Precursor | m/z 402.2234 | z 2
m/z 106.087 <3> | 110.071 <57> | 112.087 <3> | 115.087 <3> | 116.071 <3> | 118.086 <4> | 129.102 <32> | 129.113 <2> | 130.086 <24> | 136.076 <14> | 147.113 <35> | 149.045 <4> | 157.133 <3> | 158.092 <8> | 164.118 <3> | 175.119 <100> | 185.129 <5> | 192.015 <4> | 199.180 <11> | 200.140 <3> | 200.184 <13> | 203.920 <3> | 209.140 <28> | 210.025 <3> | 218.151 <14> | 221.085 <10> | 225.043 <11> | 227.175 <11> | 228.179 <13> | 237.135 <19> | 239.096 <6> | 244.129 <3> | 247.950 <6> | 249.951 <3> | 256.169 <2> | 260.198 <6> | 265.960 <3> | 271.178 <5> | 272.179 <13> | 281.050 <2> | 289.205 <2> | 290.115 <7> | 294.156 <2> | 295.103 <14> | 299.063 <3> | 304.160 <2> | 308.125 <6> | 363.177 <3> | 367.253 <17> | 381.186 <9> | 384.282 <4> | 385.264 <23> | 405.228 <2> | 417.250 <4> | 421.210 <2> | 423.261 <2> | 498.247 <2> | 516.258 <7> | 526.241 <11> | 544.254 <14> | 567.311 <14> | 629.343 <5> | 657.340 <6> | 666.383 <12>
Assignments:
- 147.113: y1 +K
- 260.198: y2 +L
- 423.261: y3 +Y
- 567.311: y5 +GS
- 666.383: y6 +V
- 237.135: b2 +HV
- 294.156: b3 +G
- 381.186: b4 +S
- 544.254: b5 +Y
- 657.340: b6 +L
- 129.102: y1-18
- 130.086: y1-17
- 363.177: b4-18
- 526.241: b5-18
- 209.140: a2
- 516.258: a5
- 629.343: a6
- 244.129: internal VGS
- 290.115: internal GSY-18
- 308.125: internal GSY
- 421.210: internal GSYL
- 110.071: imm(H)
- 136.076: imm(Y)
First choice: HVGSYLK - 99%
PTMs: none
Share of listed intensity explained: 47%
Bond coverage: 6 of 6
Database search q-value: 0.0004
Protein: Kinesin-like protein KIP3 (KIP3, P53086)
Residues: 452-458
Organism: Saccharomyces cerevisiae
Observed mass: 802.432 Da
Order taken from the database: none

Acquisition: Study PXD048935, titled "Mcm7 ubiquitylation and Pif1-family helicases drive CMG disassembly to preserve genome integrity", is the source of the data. In terms of species, the sample is from Saccharomyces cerevisiae. Digested with trypsin. The instrument in this experiment was Orbitrap Exploris 480.